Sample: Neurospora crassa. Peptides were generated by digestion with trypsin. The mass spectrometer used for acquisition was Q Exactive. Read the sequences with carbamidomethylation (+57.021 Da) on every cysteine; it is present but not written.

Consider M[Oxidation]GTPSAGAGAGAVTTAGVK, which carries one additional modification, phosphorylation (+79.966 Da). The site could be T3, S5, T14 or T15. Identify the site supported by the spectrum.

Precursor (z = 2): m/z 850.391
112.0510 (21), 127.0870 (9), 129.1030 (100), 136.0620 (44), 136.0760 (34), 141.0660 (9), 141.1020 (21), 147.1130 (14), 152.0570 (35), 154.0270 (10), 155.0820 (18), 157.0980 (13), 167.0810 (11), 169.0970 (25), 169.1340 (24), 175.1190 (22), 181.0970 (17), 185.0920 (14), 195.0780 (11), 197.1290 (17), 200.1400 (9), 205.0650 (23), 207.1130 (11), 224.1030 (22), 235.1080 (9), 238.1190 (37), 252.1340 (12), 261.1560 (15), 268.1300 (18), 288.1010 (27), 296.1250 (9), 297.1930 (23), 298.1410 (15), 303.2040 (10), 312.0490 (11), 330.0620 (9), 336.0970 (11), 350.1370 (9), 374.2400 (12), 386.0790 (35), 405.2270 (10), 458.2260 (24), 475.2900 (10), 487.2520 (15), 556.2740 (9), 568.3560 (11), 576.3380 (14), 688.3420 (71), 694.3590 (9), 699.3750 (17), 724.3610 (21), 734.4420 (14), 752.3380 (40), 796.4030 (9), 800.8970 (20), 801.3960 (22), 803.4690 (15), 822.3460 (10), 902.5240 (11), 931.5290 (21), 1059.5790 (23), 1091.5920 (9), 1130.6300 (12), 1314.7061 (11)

Checked against b3 at 386.0790 and y16 at 1314.7061: T3 fits, no fit for S5. Compatible with b3 at 386.0790, y11 at 931.5290 and y13 at 1059.5790: T3. Not compatible: T14. The ion evidence from b3 at 386.0790, y11 at 931.5290 and y13 at 1059.5790 matches a modified T3 and not a modification on T15. The modification resides on T3; written in full, M[Oxidation]GT[Phospho]PSAGAGAGAVTTAGVK.

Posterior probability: 99%
Peaks accounted for: 129.1030 (y1-H2O) | 141.0660 (b2-CH4SO) | 147.1130 (y1) | 205.0650 (b2) | 288.1010 (b3-H3PO4) | 303.2040 (y3) | 336.0970 (int. GT[Phospho]P) | 374.2400 (y4) | 386.0790 (b3) | 475.2900 (y5) | 576.3380 (y6) | 699.3750 (y17-H3PO4 2+) | 801.3960 (precursor-H3PO4 2+) | 803.4690 (y9) | 931.5290 (y11) | 1059.5790 (y13) | 1130.6300 (y14) | 1314.7061 (y16)